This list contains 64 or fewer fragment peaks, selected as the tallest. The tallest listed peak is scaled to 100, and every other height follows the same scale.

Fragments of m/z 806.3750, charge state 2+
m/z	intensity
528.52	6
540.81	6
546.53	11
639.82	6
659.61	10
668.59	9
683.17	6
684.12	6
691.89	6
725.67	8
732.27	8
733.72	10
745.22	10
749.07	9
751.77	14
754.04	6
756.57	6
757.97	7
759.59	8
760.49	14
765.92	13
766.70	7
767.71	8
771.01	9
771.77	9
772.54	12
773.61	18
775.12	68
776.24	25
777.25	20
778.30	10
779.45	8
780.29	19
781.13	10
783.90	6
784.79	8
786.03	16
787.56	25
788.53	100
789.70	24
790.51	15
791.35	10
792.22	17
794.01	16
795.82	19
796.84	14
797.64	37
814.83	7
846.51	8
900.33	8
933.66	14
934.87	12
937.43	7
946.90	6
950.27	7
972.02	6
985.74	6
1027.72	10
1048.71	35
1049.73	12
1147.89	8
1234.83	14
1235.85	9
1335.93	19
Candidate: YLTSVDSSSSSSTYK (confidence 0.99)
Modifications: none | Monoisotopic mass: 1610.7312 Da | Precursor error: +2.7 ppm | Precursor neutral mass: 1610.735 Da | Stretches of unproven order: Y1-L2, S11-K15
What each peak is: b5-H2O = 546.53, y13²⁺ = 668.59, y7 = 759.59, parent-H2O²⁺ = 797.64, y8 = 846.51, y9 = 933.66, b10 = 1027.72, y10 = 1048.71, y10+i = 1049.73, y11 = 1147.89, y12 = 1234.83, y12+i = 1235.85, y13 = 1335.93

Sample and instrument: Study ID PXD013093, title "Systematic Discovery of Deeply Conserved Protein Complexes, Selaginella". Sample species: Selaginella moellendorffii. Recorded for this sample: run type: fraction series; material: green tissue; extract: native protein extract, size exclusion chromatography; fraction: SEC fraction 06. The peptides result from digestion with trypsin. Spectra from Orbitrap Fusion Lumos. Expect fragment mass errors of up to 0.5 m/z.